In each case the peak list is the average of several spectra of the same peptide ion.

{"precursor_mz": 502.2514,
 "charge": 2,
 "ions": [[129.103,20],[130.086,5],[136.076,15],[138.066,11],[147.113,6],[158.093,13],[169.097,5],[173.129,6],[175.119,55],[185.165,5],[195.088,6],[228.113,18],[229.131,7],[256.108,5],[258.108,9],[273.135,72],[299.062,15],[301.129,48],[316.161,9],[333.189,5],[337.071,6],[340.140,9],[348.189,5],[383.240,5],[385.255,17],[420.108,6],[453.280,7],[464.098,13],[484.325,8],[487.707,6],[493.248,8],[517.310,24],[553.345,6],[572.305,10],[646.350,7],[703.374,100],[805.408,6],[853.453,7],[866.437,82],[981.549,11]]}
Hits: {"HYGEALSAR": 0.99}
Modified residues: none | Elemental formula: C43H66N14O14 | Calculated monoisotopic mass: 1002.4883 Da | Intensity explained: 68% | Cleavages seen: 6 of 8 | From protein: Moderate conductance mechanosensitive channel YbiO (ybiO, P75783) | Residues: 105-113 | Protein's organism: Escherichia coli
Peak annotations: y7 at 703.374, y8 at 866.437, a2 at 273.135, y1 at 175.119, b2 at 301.129, y5 at 517.310, imm Y at 136.076, y1-NH3 at 158.093, int(GEA) at 258.108, y3-NH3 at 316.161, b3-H2O at 340.140, p-H2O++ at 493.248, y6 at 646.350, y2-NH3 at 229.131, y3 at 333.189

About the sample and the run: The sample comes from Escherichia coli. Precursor fragmentation: HCD.